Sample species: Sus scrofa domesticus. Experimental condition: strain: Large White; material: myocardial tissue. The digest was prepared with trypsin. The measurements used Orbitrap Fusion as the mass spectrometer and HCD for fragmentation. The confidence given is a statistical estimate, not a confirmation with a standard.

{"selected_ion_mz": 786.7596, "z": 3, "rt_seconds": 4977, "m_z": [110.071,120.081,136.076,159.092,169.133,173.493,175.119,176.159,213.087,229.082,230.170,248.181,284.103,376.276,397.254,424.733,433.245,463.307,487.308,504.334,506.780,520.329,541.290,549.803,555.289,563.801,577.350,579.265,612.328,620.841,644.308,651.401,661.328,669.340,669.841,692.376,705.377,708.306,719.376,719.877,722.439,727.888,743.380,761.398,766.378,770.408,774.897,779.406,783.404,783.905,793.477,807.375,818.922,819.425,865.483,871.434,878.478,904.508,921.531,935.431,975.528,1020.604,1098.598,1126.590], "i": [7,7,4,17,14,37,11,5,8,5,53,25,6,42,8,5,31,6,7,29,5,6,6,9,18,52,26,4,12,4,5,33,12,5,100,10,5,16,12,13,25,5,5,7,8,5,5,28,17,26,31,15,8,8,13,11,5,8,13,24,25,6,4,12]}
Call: [+229.1629]-RLGH[+57.0215]DFNPDVQAAFQK[+229.1629]
Assignment confidence: 70%
Next best: none
Neutral mass: 2357.257 Da
Marked peaks: 110.07 (immonium H) | 120.08 (immonium F) | 213.09 (internal PD) | 230.17 (tag ion) | 376.28 (y1+) | 424.73 (b5-NH3++) | 433.25 (b5++) | 487.31 (y2-NH3+) | 504.33 (y2+) | 506.78 (b6++) | 555.29 (b7-NH3++) | 563.80 (b7++) | 612.33 (b8++) | 651.40 (y3+) | 661.33 (b9-NH3++) | 669.84 (b9++) | 719.38 (b10++) | 719.88 (b10++ 13C) | 722.44 (y4+) | 774.90 (b11-NH3++) | 783.40 (b11++) | 783.91 (b11++ 13C) | 793.48 (y5+) | 818.92 (b12++) | 819.43 (b12++ 13C) | 865.48 (b5+) | 904.51 (y6-NH3+) | 921.53 (y6+) | 1020.60 (y7+) | 1098.60 (a7+) | 1126.59 (b7+)